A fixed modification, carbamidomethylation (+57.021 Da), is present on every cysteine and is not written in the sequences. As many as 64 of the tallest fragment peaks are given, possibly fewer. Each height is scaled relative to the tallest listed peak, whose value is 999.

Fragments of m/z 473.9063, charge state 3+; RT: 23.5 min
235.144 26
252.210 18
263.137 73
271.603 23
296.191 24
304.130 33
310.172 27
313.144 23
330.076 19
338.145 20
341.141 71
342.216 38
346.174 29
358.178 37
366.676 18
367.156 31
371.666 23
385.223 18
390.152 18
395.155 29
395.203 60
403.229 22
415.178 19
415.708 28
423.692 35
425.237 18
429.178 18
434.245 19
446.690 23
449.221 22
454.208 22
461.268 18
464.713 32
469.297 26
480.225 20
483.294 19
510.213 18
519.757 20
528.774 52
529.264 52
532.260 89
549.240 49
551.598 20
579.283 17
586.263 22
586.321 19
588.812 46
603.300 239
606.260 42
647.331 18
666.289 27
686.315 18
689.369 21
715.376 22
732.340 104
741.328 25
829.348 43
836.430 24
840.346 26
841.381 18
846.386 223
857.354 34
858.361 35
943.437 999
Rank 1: YVTLPNEAHGYR, 0.99
Mods: none
Formula: C64H94N18O19
Monoisotopic mass: 1418.6943 Da
Precursor mass error: +2.0 ppm
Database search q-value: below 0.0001
From protein: Aminoacyl peptidase (CCNA_02753, A0A0H3C9W9)
Location: 779-790
Order not shown by the fragments: Y1-V2, G10-R12
Marked peaks: y8 (943.437), y5 (603.300), y7 (846.386), y6 (732.340), y4 (532.260), b2 (263.137), y3 (395.203), y9(2+) (528.774), int. PNEAH (549.240), y7-17 (829.348), int. PNEAHG (606.260), y7(2+) (423.692), b3-18 (346.174), a2 (235.144), y5-17 (586.263), int. EAH (338.145), y9-18(2+) (519.757), y7-17(2+) (415.178), y6(2+) (366.676), y10(2+) (579.283)

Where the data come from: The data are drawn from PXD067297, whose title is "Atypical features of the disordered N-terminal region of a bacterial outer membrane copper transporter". Sample species: Caulobacter vibrioides NA1000. Conditions of this sample: strain: NA1000; medium: PYE. Digestion enzyme: trypsin. Run on timsTOF Pro.